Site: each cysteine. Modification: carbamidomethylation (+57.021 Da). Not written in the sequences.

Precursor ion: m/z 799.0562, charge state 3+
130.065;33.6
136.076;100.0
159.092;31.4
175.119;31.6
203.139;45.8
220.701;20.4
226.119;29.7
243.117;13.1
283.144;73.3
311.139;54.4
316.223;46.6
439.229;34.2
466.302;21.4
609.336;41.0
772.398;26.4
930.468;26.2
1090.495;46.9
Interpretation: FYVAGLVSWGPQCGTYGIYTR
Certainty: very likely
Modifications: only the fixed ones; Formula: C112H159N27O30S; Calculated mass: 2394.1467 Da; Share of listed intensity explained: 73%; Bonds covered: 7 of 20; Observed mass: 2394.147 Da
Fragment ions: y1 = 175.12, y3 = 439.23, y5 = 609.34, y6 = 772.40, y8 = 930.47, y9 = 1090.50, b2 = 311.14, a2 = 283.14, internal PQ = 226.12, Y immonium = 136.08, W immonium = 159.09

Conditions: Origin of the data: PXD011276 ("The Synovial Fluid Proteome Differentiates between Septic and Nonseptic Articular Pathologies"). The sample was sourced from Equus caballus. Conditions of this sample: material: synovial fluid; health: osteochondrosis; extract: ProteoMiner low-abundance protein enrichment, on-bead tryptic digest. Enzyme used for proteolysis: trypsin. Instrument = Q Exactive.